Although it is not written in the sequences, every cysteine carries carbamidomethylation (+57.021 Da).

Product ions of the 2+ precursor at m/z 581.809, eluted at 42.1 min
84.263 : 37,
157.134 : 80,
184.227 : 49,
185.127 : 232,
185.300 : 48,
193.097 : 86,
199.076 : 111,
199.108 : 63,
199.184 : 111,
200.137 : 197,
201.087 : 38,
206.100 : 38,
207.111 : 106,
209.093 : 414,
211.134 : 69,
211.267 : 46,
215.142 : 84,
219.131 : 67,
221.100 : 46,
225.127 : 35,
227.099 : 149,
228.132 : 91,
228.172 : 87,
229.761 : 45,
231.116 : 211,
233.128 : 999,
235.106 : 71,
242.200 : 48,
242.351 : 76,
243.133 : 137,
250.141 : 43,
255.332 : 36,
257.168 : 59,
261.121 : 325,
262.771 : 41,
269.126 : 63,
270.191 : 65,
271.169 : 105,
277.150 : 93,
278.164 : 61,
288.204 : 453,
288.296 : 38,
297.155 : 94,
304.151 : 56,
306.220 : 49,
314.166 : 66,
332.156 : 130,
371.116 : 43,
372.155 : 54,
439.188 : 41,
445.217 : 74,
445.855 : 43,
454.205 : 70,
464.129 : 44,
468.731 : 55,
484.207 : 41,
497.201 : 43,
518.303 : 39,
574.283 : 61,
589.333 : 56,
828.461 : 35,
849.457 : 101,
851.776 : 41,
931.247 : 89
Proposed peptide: ALEPYATELR, probability 95%
Elemental formula: C52H83N13O17
Calculated mass: 1161.6030 Da
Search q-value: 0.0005
Protein match: Apolipoprotein A-IV (LOC125182720, A0A8B9EF10)
Position in protein: 156-165
Order not fixed by the main ion series: A1-L2, P4-Y5, T7-E8, L9-R10
Identified fragments: 288.20 (y2) | 185.13 (b2) | 849.46 (y7) | 157.13 (a2) | 314.17 (b3) | 270.19 (y2-H2O) | 574.28 (b5) | 589.33 (y5) | 518.30 (y4)

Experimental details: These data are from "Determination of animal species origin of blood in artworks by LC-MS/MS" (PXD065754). Experimental condition: extract: tryptic peptide digest. The sample was digested using trypsin. The instrument used was timsTOF HT.